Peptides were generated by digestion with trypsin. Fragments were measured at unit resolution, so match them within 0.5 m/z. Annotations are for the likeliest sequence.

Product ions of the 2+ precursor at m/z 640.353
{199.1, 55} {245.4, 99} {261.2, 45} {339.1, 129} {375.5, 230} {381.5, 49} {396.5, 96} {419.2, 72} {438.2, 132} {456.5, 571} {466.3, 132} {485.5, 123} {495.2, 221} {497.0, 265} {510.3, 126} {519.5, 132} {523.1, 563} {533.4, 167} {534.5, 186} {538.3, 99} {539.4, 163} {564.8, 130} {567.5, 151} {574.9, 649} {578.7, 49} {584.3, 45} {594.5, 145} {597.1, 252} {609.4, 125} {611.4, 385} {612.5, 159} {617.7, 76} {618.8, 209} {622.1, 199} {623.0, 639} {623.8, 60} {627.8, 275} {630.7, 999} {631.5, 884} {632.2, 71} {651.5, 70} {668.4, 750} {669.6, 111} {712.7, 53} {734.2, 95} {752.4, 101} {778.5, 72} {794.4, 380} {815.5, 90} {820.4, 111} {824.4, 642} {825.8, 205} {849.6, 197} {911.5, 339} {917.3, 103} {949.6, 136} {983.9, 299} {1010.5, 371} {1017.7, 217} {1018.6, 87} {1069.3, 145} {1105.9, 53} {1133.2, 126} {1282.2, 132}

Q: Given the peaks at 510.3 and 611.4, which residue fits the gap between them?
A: The separation is 101.1, consistent with threonine (T) at residue mass 101.0.

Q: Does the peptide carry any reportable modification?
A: No, nothing to report.

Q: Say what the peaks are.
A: [(510.3, "y4"), (611.4, "y5"), (668.4, "y6"), (824.4, "y8"), (911.5, "y9"), (1010.5, "y10"), (497.0, "y10-H2O++"), (438.2, "b5-H2O"), (752.4, "b9-H2O"), (456.5, "y9++ or b5"), (669.6, "y6 isotope")]

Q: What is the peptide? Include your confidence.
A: IGVVSGVGTFTSR, 99%

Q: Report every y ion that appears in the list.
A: y4, y5, y6, y8, y9 and y10.

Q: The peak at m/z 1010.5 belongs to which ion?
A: m/z: 1010.5 | Ion: y10 | Description: the last 10 residues (VSGVGTFTSR), charge 1+

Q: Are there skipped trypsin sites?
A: None.